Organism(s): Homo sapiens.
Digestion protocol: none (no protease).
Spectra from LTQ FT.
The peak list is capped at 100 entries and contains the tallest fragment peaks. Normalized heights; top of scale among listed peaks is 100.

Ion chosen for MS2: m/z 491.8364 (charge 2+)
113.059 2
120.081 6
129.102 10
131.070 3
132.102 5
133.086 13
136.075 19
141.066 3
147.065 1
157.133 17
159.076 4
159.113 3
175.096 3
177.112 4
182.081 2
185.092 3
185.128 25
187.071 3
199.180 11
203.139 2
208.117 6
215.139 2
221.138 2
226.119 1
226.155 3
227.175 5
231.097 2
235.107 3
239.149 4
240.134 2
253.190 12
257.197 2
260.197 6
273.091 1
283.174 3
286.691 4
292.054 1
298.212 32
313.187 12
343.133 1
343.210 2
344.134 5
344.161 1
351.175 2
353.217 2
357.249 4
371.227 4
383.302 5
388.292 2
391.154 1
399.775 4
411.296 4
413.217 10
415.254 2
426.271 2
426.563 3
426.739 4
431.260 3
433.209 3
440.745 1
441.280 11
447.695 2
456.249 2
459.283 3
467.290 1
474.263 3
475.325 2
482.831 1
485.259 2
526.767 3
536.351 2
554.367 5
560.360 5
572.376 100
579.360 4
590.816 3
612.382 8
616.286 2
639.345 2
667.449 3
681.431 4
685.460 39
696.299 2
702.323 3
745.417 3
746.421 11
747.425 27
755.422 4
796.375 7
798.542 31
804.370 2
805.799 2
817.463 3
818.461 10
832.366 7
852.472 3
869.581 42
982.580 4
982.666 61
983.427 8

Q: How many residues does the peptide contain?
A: 9 residues.

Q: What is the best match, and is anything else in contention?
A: IAIIPSKKL (secure, 99%)

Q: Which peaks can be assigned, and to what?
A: y1 (132.102); y2 (260.197); y3 (388.292); y4 (475.325); y5 (572.376); y5++ (286.691); y6 (685.460); y7 (798.542); y7++ (399.775); y8 (869.581); b2 (185.128); b3 (298.212); b4 (411.296); y5-H2O (554.367); y6-H2O (667.449); a2 (157.133); a4 (383.302); precursor-H2O++ (482.831); precursor (982.666); int. PS (185.092); int. II-CO (199.180); int. II (227.175); int. KK (257.197); int. PSK (313.187); int. IPSK (426.271); int. PSKK (441.280)

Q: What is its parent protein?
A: Small ribosomal subunit protein eS17 (RPS17, P08708), residues 38 to 46.

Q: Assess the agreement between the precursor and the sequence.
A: Calculated m/z 491.8366 implies an error of -0.4 ppm.

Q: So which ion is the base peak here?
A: At m/z 572.376 the ion is y5, which denotes the last 5 residues (PSKKL), charge 1+.

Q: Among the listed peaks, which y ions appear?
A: y1, y2, y3, y4, y5, y6, y7 and y8.